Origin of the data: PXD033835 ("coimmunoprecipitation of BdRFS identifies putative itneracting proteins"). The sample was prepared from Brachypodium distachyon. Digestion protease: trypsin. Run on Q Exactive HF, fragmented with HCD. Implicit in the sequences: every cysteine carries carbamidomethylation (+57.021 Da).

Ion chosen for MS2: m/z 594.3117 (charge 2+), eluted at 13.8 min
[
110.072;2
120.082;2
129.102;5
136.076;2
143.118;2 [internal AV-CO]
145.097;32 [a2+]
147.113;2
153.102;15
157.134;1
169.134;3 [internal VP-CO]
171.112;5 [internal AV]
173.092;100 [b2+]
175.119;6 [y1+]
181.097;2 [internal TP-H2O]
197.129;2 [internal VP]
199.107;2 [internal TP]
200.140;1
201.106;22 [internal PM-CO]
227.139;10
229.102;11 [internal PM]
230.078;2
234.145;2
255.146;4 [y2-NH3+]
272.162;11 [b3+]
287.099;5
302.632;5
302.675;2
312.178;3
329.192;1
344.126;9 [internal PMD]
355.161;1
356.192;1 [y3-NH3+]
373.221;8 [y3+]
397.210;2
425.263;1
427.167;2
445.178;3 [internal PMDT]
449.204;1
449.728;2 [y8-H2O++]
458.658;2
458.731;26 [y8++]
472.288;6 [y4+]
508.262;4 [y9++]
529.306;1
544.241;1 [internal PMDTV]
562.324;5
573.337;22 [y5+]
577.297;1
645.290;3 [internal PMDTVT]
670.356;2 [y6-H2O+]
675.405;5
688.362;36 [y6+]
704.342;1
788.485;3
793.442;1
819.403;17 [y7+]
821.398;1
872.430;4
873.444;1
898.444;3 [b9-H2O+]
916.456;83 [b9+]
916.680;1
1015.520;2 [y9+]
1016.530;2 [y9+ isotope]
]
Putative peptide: TAVPMDTVTPR
Chance of being right: 0.99
Not ruled out: none close
PTMs: none
Calculated monoisotopic mass: 1186.6016 Da
Matched intensity: 82%
Cleavages seen: 9 of 10
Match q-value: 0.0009
Measured neutral mass: 1186.609 Da
Stretches of unproven order: T1-A2